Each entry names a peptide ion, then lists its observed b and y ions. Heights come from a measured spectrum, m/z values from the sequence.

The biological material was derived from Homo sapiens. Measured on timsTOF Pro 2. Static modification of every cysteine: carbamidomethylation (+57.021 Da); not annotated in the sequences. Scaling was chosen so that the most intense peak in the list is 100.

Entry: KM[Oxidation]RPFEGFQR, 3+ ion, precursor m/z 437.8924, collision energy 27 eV
431.7156 70 b7 2+
450.2459 76 y3
505.2498 50 b8 2+
507.2674 74 y4
592.2875 100 y9 2+
636.3100 56 y5
676.3599 60 b5
783.3784 47 y6
805.4025 8 b6
862.4240 34 b7
880.4312 72 y7

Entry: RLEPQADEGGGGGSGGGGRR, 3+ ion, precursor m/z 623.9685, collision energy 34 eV
399.2350 73 b3
466.2263 76 y12 2+
470.2302 86 b8 2+
530.7476 96 y13 2+
555.7623 100 b11 2+
559.3059 51 y6
656.2998 40 b14 2+
810.4105 39 b7
857.3986 85 y19 2+
939.4531 41 b8
996.4745 23 b9
1053.4960 46 b10

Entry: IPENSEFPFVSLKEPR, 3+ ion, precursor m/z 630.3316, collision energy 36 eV
272.1717 77 y2
401.2143 68 y3
529.3093 58 y4
610.3453 100 y10 2+
642.3933 43 y5
670.3043 31 b6
718.3826 77 y12 2+
729.4254 29 y6
775.4041 88 y13 2+
817.3727 37 b7
828.4938 38 y7
839.9254 80 y14 2+
975.5622 8 y8
1061.4939 57 b9
1072.6150 60 y9

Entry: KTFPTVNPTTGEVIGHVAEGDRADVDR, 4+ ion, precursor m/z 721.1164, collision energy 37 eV
389.2143 46 y3
601.7916 100 y11 2+
674.3872 37 b6
698.8318 82 y13 2+
755.3738 50 y14 2+
788.4301 21 b7
897.9401 61 y17 2+
948.4639 47 y18 2+
986.5306 21 b9
1047.5142 65 y20 2+
1154.0698 53 y22 2+
1372.7107 58 b13

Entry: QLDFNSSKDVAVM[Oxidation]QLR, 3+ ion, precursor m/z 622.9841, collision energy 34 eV
563.2970 25 y4
603.2935 53 b11 2+
618.2882 40 b5
625.3321 100 y11 2+
662.3654 36 y5
682.3536 54 y12 2+
733.4025 42 y6
792.3522 46 b7
813.4012 75 y14 2+
832.4709 42 y7
869.9432 43 y15 2+
947.4979 16 y8
1075.5929 31 y9

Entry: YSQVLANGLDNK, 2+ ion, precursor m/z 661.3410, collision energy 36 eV
261.1557 51 y2
376.1827 50 y3
379.1612 49 b3
478.2296 59 b4
546.2882 71 y5
591.3137 40 b5
660.3311 61 y6
662.3508 58 b6
731.3682 80 y7
844.4523 100 y8
943.5207 65 y9
946.4993 46 b9
1061.5262 6 b10
1071.5793 28 y10
1158.6113 50 y11

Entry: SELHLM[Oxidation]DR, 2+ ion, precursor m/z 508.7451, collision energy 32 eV
217.0819 47 b2
290.1459 43 y2
437.1813 26 y3
467.2249 100 b4
550.2654 99 y4
580.3090 31 b5
687.3243 13 y5
800.4083 30 y6
842.3713 80 b7

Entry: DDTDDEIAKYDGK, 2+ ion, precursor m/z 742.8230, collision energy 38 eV
319.1612 100 y3
332.1089 72 b3
482.2245 78 y4
562.1627 71 b5
610.3195 43 y5
681.3566 43 y6
691.2053 83 b6
794.4407 50 y7
923.4833 43 y8
1038.5103 37 y9
1153.5371 75 y10
1254.5848 49 y11
1281.5117 19 b11
1338.5332 53 b12

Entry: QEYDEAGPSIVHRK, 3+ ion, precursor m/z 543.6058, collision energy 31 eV
370.2323 79 y6 2+
418.7587 50 y7 2+
440.2728 36 y3
447.2694 100 y8 2+
539.3412 32 y4
547.3093 50 y10 2+
604.8228 37 y11 2+
652.4253 13 y5
686.3544 45 y12 2+
739.4573 37 y6
793.2999 26 b7
836.5101 29 y7
893.5316 34 y8
964.5687 37 y9
1093.6113 43 y10

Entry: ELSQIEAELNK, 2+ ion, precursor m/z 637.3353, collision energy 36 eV
243.1339 40 b2
374.2398 40 y3
458.2245 49 b4
503.2824 5 y4
574.3195 41 y5
703.3621 100 y6
771.3883 34 b7
816.4462 42 y7
900.4309 23 b8
944.5048 27 y8
1031.5367 24 y9

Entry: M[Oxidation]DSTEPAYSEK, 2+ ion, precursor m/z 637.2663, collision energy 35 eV
263.0696 60 b2
276.1554 97 y2
350.1017 86 b3
363.1874 92 y3
580.1919 54 b5
597.2878 43 y5
694.3406 74 y6
748.2818 59 b7
823.3832 48 y7
911.3452 100 b8
924.4309 82 y8
1011.4630 55 y9
1126.4899 37 y10

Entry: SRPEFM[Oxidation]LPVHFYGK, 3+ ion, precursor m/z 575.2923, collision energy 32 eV
326.1661 100 y5 2+
367.1976 38 y3
382.6734 76 b6 2+
424.2267 53 y7 2+
470.2358 22 b4
514.2660 38 y4
554.2864 81 y9 2+
605.8055 97 b10 2+
617.3042 51 b5
651.3250 45 y5
740.8683 65 y12 2+
750.3933 10 y6
764.3396 45 b6
789.3821 88 b13 2+
847.4461 82 y7
877.4236 19 b7
960.5302 88 y8
1073.5448 29 b9
1107.5656 50 y9
1383.6765 43 y11